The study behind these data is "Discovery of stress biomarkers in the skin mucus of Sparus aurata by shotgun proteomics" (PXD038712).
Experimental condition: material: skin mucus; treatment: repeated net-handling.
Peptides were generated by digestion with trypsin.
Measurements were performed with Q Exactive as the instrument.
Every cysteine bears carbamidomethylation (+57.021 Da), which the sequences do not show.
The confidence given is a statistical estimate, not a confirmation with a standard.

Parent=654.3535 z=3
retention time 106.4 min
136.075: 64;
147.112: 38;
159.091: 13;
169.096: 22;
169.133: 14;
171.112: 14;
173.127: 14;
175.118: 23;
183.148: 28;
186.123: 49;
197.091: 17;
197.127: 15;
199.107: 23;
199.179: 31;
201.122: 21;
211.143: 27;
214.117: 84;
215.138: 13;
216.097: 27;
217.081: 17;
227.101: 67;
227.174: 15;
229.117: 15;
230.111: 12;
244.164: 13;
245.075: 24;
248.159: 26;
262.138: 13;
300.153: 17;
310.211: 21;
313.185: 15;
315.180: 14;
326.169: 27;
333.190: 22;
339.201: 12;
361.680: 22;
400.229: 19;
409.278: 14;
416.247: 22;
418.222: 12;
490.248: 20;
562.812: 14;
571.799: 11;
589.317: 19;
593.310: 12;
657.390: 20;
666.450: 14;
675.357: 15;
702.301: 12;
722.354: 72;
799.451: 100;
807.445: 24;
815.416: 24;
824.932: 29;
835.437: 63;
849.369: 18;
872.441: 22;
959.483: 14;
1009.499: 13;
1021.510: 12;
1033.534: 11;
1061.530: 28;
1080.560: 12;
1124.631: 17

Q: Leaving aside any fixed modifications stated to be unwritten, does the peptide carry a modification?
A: No, none.

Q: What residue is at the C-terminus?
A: Lysine, i.e. K.

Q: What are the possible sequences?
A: VNVAEVLLNHGADVNPATK (confidence 0.99)

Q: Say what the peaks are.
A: 147.112 = y1, 186.123 = a2, 197.091 = b2-NH3, 214.117 = b2, 248.159 = y2, 300.153 = VAE internal, 313.185 = b3, 315.180 = y6²⁺, 416.247 = y4, 675.357 = y13²⁺, 815.416 = y8, 824.932 = y16²⁺, 872.441 = y9, 1009.499 = y10

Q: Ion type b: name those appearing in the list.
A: b2 and b3.

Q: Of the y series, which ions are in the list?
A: y1, y2, y4, y6, y8, y9, y10, y13 and y16.

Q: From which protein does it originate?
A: Ankyrin 3 (ANK3, A0A671Z1N5), residues 681 to 699.

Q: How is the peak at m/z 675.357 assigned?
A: At m/z 675.357: y13²⁺, corresponding to the last 13 residues (LLNHGADVNPATK), charge 2+.